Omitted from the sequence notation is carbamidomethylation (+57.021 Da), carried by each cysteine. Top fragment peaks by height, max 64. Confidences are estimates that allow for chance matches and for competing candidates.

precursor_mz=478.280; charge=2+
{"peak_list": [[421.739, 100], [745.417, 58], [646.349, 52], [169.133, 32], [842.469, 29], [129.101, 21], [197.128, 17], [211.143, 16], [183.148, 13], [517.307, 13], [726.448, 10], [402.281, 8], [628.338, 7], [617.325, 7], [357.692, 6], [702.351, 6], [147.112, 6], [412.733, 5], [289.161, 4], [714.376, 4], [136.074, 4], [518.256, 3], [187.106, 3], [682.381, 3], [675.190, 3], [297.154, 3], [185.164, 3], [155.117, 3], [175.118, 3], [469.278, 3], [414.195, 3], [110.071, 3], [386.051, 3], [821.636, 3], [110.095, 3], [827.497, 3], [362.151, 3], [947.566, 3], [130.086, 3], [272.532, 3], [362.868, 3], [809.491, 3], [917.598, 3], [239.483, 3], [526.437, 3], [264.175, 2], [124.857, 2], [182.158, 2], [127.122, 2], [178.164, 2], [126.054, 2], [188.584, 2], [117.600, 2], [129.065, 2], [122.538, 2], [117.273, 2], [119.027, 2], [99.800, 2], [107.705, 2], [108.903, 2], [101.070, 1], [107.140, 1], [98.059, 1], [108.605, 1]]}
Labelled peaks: y1-H2O = 129.101, y1-NH3 = 130.086, y1 = 147.112, internal PV-CO = 169.133, a2 = 183.148, internal PV = 197.128, b2 = 211.143, y3 = 402.281, y7-H2O^2 = 412.733, y7^2 = 421.739, prec-H2O^2 = 469.278, y4 = 517.307, y5-H2O = 628.338, y5 = 646.349, y6 = 745.417, y7 = 842.469
Potential peptides:
- LPVEDRVK, 99%
Elemental formula: C42H74N12O13
Monoisotopic mass: 954.5498 Da
Explained intensity: 73%
Bonds covered: 6 of 7
Organism: Flavobacterium johnsoniae
Precursor neutral mass: 954.545 Da

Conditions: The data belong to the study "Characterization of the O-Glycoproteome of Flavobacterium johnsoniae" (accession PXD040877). The sample material stems from Flavobacterium johnsoniae UW101. Recorded for this sample: strain: UW101; extract: SDS-PAGE gel bands, trypsin digest. The proteins underwent trypsin digestion. Instrument of acquisition: Orbitrap Fusion Lumos.